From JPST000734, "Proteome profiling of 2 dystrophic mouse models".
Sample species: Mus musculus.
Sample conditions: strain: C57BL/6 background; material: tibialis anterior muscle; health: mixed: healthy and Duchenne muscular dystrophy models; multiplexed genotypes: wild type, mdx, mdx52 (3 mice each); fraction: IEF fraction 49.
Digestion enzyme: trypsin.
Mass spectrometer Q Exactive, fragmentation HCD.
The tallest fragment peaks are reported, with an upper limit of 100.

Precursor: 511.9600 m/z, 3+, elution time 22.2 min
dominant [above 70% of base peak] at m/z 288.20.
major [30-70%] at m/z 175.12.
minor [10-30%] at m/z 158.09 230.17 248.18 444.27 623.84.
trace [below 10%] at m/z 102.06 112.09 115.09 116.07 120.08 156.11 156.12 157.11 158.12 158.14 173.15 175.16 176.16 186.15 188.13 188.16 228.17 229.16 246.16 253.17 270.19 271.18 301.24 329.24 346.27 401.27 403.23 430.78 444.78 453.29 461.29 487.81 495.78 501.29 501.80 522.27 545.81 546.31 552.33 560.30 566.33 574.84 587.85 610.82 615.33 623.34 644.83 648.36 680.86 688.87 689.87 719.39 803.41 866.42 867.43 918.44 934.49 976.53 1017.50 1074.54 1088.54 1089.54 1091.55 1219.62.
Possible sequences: {"[TMT6plex]-VDK[TMT6plex]SNEDLR": "secure, 99%"}
Modified residues: a TMT 6/10/11-plex tag on the N-terminus and a TMT 6/10/11-plex tag on K3
Molecular formula: C59[13C]8H114N16[15N]2O22
Mass error: +1.1 ppm
Share of listed intensity explained: 68%
Source protein: Laminin subunit beta-1 (Lamb1, P02469)
Location: 1493-1501
Species: Mus musculus
Neutral mass: 1532.858 Da
Stretches of unproven order: none
Assigned peaks: 102.06 [imm(E)]; 112.09 [imm(R-NH3)]; 157.11 [y_1-H2O]; 158.09 [y_1-NH3]; 175.12 [y_1]; 230.17 [intact tag]; 270.19 [y_2-H2O]; 271.18 [y_2-NH3]; 288.20 [y_2]; 301.24 [a_1]; 329.24 [b_1]; 401.27 [b_3++]; 403.23 [y_3]; 444.27 [b_2]; 444.78 [b_4++]; 501.80 [b_5++]; 545.81 [y_7++]; 566.33 [b_6++]; 615.33 [b_7-NH3++]; 623.84 [b_7++]